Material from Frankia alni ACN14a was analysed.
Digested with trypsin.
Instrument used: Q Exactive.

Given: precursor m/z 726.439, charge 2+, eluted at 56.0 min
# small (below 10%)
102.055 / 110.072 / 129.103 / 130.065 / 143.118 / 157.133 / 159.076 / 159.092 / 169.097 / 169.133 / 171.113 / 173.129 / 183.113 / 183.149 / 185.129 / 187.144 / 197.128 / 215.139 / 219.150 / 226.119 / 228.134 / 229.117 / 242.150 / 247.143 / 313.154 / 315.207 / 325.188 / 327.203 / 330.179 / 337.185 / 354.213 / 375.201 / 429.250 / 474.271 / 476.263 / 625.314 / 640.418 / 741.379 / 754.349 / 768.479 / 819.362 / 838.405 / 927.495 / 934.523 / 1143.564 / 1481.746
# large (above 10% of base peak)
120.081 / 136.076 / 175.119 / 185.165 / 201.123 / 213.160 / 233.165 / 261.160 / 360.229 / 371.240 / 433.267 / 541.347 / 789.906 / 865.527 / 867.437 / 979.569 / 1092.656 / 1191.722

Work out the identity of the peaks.
175.119 y1 +R, 371.240 y3 +PV, 541.347 y5 +GL, 640.418 y6 +V, 768.479 y7 +Q, 865.527 y8 +P, 433.267 y8++, 979.569 y9 +N, 1092.656 y10 +L, 1191.722 y11 +V, 261.160 b2 +LF, 360.229 b3 +V, 354.213 y3-NH3, 233.165 a2, 143.118 internal GL-CO, 169.133 internal PV-CO, 171.113 internal GL, 185.165 internal VL-CO, 197.128 internal PV, 213.160 internal VL, 219.150 internal FV-CO, 226.119 internal PQ, 228.134 internal LN, 247.143 internal FV, 325.188 internal LNP, 327.203 internal VLN, 474.271 internal FVLN, 120.081 imm. F

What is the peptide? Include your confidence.
LFVLNPQVGLPVR - 99%

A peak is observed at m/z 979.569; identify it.
m/z 979.569 is identified as y9, representing the last 9 residues (NPQVGLPVR), charge 1+.

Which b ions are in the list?
b2 and b3.